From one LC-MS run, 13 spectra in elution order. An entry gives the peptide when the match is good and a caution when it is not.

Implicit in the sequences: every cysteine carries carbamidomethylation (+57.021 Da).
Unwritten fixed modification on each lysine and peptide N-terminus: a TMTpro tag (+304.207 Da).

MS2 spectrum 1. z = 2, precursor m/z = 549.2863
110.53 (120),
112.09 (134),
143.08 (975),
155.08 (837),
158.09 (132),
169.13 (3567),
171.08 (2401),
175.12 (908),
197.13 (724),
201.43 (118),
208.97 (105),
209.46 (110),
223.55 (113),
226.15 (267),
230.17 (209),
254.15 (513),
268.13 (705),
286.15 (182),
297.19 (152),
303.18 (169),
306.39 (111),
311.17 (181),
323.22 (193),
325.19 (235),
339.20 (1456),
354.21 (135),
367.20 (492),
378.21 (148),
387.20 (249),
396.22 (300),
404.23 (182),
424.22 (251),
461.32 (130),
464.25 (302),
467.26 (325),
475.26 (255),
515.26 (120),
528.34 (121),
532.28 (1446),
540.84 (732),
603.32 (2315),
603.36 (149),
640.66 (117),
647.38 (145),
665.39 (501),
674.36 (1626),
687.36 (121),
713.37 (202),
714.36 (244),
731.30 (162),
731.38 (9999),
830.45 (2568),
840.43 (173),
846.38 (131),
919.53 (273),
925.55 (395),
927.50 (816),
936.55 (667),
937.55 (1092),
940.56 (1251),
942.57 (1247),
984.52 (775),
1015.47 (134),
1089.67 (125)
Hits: unknown

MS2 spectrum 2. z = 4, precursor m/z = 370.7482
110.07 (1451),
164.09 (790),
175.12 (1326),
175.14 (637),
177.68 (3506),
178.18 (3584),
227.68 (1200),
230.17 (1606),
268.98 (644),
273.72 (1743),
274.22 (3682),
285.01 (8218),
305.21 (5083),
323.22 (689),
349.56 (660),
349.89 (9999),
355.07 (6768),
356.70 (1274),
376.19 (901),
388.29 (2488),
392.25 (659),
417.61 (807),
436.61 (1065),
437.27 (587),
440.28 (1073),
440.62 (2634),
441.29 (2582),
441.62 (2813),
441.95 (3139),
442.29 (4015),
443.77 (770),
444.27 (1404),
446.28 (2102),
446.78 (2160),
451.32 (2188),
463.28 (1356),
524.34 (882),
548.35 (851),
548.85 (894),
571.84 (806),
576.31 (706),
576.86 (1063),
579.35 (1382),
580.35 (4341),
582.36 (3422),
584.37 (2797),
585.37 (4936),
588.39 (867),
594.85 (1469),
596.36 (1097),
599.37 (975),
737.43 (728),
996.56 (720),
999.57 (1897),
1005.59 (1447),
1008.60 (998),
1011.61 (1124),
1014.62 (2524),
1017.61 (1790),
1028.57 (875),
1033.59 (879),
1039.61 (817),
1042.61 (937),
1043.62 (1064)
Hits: unidentified

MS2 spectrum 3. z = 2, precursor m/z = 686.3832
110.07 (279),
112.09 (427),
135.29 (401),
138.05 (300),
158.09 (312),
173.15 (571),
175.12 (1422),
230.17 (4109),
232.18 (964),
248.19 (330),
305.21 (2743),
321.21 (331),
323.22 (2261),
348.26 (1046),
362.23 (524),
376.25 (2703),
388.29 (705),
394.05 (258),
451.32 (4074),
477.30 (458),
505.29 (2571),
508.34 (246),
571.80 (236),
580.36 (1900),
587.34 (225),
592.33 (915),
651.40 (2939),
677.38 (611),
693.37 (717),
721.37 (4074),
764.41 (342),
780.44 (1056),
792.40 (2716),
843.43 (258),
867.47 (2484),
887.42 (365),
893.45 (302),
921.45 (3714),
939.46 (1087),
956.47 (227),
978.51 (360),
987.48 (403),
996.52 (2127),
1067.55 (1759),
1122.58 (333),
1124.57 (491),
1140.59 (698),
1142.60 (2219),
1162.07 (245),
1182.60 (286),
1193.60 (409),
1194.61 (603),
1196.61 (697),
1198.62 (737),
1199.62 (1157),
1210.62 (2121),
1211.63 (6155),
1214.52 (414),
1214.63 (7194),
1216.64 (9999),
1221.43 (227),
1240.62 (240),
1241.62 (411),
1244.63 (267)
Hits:
* ATDEAEK, very low, 30%
* another sequence or form, moderate, 70%
Peak assignments: cleaved tag at 305.21, a1 at 348.26, b1 at 376.25, y1 at 451.32, b2 at 477.30, y2 at 580.36, b3 at 592.33, y3 at 651.40, precursor-18(2+) at 677.38, a4 at 693.37, b4 at 721.37, a5 at 764.41, y4 at 780.44, b5 at 792.40, a6 at 893.45, b6 at 921.45, y6-18 at 978.51, y6 at 996.52

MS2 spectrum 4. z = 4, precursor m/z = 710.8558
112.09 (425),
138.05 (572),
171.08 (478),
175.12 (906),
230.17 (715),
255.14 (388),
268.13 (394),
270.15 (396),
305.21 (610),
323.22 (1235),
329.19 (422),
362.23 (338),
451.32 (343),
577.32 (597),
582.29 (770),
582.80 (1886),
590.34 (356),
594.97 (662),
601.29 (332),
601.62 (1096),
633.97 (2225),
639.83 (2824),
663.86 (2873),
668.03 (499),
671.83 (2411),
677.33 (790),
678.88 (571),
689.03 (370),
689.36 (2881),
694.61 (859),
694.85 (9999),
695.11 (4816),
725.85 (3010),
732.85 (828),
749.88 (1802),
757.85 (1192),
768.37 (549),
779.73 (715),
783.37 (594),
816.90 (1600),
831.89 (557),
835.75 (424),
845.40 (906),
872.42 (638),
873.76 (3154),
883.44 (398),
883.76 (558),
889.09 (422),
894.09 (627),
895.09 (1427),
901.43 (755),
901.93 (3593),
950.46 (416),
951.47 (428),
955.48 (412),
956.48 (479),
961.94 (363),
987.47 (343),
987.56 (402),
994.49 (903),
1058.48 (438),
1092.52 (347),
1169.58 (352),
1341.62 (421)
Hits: unidentified

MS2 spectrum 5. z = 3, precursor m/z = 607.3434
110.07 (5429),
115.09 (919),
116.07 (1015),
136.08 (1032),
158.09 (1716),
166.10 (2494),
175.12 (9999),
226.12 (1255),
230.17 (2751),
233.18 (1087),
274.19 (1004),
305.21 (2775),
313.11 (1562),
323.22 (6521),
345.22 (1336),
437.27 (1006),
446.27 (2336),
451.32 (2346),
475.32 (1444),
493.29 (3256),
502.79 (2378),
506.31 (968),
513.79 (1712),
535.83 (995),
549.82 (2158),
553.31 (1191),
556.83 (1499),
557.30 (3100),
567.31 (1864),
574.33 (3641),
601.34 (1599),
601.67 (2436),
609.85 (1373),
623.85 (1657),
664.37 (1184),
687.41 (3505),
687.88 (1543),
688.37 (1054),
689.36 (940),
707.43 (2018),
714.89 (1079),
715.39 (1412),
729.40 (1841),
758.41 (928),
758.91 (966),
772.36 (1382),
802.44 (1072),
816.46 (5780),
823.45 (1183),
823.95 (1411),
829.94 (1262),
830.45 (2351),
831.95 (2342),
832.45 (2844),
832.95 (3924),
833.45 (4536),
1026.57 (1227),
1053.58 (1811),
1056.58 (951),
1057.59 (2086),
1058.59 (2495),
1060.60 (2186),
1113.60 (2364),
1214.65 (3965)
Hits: unknown

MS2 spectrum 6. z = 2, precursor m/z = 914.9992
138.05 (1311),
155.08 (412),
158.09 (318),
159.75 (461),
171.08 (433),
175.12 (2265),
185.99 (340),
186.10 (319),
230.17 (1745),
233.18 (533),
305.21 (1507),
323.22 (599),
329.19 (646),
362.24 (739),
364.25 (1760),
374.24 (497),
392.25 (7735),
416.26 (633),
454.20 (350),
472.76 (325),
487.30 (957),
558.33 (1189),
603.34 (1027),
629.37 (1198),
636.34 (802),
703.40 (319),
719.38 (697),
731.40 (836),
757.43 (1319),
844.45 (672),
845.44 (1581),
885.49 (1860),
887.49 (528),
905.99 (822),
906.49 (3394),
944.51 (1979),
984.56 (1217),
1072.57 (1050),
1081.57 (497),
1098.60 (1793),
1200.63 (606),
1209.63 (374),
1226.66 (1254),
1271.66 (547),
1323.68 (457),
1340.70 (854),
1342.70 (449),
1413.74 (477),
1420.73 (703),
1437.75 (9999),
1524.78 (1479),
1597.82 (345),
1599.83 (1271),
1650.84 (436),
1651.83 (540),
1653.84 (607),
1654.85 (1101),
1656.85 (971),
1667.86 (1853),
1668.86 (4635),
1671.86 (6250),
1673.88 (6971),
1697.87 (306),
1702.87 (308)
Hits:
* SPNQNVQQAAAGALR, very high, 99%
Molecular formula: C70[13C]7H130N24[15N]2O25 | Calculated mass: 1827.9876 Da | Precursor error: -2.0 ppm | Intensity explained: 60%
Peak assignments: y1-17 at 158.09, y1 at 175.12, cleaved tag at 305.21, a1 at 364.25, b1 at 392.25, y4 at 416.26, internal PNQN at 454.20, y5 at 487.30, y6 at 558.33, b3 at 603.34, y7 at 629.37, a4 at 703.40, y14(2+) at 719.38, b4 at 731.40, y8 at 757.43, b5 at 845.44, y9 at 885.49, precursor-18(2+) at 905.99, precursor-17(2+) at 906.49, b6 at 944.51, y10 at 984.56, b7 at 1072.57, y11-17 at 1081.57, y11 at 1098.60, b8 at 1200.63, y12-17 at 1209.63, y12 at 1226.66, b9 at 1271.66, y13-17 at 1323.68, y13 at 1340.70, b10 at 1342.70, b11 at 1413.74, y14-17 at 1420.73, y14 at 1437.75, b13-17 at 1524.78

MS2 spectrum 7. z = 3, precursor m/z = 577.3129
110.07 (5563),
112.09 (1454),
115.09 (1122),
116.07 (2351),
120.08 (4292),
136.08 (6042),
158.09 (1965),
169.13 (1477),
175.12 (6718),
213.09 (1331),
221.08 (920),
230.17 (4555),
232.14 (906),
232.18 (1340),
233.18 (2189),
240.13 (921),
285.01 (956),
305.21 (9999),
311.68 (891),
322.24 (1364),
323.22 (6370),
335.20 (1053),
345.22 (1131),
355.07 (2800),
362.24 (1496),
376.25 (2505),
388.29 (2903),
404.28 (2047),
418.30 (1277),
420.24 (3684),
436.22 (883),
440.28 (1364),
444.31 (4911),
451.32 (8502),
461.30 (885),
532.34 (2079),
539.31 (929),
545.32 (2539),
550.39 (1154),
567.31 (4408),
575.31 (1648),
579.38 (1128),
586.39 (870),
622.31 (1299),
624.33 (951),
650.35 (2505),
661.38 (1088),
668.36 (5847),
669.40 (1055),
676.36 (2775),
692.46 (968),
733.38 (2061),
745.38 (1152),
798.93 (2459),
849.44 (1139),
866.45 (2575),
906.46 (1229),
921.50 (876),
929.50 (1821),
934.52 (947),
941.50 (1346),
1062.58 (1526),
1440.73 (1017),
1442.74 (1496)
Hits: unidentified

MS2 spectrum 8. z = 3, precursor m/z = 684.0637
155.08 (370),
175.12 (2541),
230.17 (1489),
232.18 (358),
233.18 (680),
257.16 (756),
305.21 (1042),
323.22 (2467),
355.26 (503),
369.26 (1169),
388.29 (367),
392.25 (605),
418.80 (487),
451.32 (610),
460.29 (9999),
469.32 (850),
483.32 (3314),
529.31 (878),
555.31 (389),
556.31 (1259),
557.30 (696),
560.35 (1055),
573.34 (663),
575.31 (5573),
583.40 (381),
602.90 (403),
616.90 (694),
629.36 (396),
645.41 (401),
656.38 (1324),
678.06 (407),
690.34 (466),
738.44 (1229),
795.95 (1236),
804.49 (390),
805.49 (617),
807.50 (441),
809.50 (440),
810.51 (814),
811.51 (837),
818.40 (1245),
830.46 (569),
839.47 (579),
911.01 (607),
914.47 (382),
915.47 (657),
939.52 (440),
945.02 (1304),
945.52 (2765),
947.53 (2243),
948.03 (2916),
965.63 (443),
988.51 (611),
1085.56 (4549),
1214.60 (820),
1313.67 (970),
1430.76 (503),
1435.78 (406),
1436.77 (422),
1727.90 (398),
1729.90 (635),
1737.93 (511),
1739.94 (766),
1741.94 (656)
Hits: no peptide assigned

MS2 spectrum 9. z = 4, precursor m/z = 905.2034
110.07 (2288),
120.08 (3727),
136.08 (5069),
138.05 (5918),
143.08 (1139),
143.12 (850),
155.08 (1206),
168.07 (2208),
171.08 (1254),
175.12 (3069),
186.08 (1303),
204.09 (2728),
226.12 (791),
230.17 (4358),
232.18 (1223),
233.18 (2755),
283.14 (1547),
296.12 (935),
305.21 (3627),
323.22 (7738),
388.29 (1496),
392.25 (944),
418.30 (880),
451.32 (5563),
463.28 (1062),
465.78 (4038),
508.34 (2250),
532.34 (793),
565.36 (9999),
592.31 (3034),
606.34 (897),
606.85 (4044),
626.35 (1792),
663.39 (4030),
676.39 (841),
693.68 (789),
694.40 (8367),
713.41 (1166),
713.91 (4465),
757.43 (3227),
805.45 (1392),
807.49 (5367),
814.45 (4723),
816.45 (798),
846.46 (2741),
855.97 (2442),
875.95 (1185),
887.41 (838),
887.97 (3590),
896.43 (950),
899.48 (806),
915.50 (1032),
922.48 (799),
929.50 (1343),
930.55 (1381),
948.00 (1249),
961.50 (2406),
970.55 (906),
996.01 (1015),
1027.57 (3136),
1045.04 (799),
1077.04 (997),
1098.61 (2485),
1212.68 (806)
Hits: unassigned

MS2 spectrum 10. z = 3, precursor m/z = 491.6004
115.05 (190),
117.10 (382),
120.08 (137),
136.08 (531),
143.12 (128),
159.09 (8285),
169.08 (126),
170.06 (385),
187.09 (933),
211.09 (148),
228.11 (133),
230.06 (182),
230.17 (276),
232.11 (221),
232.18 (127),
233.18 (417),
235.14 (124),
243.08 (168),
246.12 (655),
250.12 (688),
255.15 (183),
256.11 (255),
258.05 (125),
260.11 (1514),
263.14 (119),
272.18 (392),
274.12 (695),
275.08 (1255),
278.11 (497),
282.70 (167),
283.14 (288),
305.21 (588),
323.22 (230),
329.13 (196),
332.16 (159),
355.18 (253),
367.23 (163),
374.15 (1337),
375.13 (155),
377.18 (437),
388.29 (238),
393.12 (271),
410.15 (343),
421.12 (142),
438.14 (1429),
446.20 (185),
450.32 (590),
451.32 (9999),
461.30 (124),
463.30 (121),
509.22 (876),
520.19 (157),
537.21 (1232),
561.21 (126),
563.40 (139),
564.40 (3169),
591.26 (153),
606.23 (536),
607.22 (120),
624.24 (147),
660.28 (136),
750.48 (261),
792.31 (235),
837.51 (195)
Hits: unknown

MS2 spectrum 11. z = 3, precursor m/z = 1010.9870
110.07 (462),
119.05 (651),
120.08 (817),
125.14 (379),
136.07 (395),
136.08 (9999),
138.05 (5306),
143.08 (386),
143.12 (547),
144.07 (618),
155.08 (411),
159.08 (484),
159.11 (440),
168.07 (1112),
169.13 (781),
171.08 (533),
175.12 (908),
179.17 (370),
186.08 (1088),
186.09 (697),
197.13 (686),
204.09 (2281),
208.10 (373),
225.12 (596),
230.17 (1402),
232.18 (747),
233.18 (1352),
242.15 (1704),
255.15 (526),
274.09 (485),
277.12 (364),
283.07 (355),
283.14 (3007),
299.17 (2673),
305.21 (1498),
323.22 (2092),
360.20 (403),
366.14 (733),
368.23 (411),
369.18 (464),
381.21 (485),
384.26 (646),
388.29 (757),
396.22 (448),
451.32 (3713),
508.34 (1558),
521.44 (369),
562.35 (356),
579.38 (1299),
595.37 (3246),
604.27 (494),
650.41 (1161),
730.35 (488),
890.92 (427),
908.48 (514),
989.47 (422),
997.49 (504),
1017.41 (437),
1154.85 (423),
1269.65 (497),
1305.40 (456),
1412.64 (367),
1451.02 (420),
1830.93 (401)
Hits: no confident match

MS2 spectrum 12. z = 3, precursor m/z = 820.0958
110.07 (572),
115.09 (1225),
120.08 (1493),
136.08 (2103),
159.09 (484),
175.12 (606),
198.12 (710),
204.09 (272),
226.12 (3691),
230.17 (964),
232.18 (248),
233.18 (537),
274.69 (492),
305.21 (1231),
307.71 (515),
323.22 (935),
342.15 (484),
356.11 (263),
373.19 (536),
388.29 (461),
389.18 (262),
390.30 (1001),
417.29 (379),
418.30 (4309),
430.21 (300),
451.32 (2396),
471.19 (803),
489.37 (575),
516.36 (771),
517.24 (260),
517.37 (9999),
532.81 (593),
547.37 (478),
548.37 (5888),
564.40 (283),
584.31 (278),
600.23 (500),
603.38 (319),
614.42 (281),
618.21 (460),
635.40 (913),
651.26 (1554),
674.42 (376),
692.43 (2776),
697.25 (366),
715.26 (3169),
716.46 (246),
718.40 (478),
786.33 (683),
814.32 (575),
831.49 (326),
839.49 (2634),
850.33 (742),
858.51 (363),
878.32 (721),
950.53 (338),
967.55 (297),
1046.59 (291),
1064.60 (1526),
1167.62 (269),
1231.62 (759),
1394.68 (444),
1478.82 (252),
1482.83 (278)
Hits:
* LVPPM(ox)EEDYPQFGSPK, very high, 99%
Molecular formula: C100[13C]14H174N20[15N]4O33S | Calculated mass: 2457.2747 Da | Precursor error: -3.7 ppm | Intensity explained: 77%
Peak assignments: immonium F at 120.08, immonium Y at 136.08, internal PQ-28 at 198.12, internal PQ at 226.12, y2(2+) at 274.69, cleaved tag at 305.21, internal PPM(ox) at 342.15, internal PQF at 373.19, internal YPQ at 389.18, a1 at 390.30, b1 at 418.30, internal PQFG at 430.21, y1 at 451.32, internal PPM(ox)E at 471.19, a2 at 489.37, internal PQFGS at 517.24, b2 at 517.37, y7(2+) at 532.81, y2 at 548.37, internal PPM(ox)EE at 600.23, b3 at 614.42, internal PM(ox)EED at 618.21, y3 at 635.40, y4-18 at 674.42, y4 at 692.43, internal PPM(ox)EED at 715.26, y5 at 839.49, b5 at 858.51, y6-17 at 950.53, y6 at 967.55, y7-18 at 1046.59, y7 at 1064.60, b8-64 at 1167.62, b8 at 1231.62, b9 at 1394.68

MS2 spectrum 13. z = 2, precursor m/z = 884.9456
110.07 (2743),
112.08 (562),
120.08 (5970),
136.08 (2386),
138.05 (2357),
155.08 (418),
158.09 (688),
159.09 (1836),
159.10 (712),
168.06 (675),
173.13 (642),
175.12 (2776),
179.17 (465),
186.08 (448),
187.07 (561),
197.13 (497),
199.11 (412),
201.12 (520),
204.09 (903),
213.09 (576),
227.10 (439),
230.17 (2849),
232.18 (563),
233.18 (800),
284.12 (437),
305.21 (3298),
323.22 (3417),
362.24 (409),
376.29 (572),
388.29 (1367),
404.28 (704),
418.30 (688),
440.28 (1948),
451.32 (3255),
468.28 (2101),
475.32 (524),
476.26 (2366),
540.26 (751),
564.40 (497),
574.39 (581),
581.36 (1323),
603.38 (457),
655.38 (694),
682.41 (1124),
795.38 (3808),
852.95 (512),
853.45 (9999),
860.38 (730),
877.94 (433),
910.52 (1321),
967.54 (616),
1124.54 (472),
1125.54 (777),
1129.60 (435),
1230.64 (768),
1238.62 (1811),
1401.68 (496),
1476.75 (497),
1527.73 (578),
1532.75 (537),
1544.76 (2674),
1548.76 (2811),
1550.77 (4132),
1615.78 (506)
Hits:
* YLTLDGFDAM(ox)FR, very high, 99%
Molecular formula: C75[13C]7H122N16[15N]2O23S | Calculated mass: 1767.8826 Da | Precursor error: -3.4 ppm | Intensity explained: 34%
Peak assignments: immonium F at 120.08, immonium Y at 136.08, y1-17 at 158.09, y1 at 175.12, cleaved tag at 305.21, a1 at 440.28, b1 at 468.28, y4-64 at 476.26, y4 at 540.26, b2 at 581.36, b3 at 682.41, y7-64 at 795.38, precursor-64(2+) at 852.95, b5 at 910.52, b6 at 967.54, y10-64 at 1124.54

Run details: This sample is of Homo sapiens origin. Digestion was done with trypsin. The instrument in this experiment was Orbitrap Exploris 480; ions were fragmented by HCD.